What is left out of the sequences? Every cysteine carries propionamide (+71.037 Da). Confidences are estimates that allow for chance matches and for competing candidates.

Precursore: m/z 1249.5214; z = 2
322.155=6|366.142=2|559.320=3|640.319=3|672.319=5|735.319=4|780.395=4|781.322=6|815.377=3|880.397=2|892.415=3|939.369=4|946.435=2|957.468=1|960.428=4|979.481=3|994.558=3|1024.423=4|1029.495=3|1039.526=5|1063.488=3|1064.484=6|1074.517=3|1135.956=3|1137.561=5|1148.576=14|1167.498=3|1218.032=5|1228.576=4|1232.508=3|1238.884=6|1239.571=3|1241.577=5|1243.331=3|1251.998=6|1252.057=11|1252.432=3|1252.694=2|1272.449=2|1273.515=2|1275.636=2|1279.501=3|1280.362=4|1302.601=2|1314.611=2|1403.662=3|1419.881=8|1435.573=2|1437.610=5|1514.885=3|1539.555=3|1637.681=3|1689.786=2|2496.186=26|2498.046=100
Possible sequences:
1. INSM[Oxidation]AAMQSLYAFDEEETEM[Oxidation]R (low)
2. INSMAAM[Oxidation]QSLYAFDEEETEM[Oxidation]R (very low)
The peaks do not settle the modification site.
Measured neutral mass: 2497.028 Da
Fragment matches (best match): 2498.046 = p; 322.155 = y2; 735.319 = b7; 939.369 = y7; 1135.956 = y19++; 1063.488 = b10; 1435.573 = y11

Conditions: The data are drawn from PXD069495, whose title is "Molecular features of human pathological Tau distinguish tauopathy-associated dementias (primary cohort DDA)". The material is from Homo sapiens. Experimental condition: material: cerebral cortex; clinical group: chronic traumatic encephalopathy; extract: sarkosyl-insoluble fraction. The protease used was trypsin. Spectrometer: timsTOF Pro.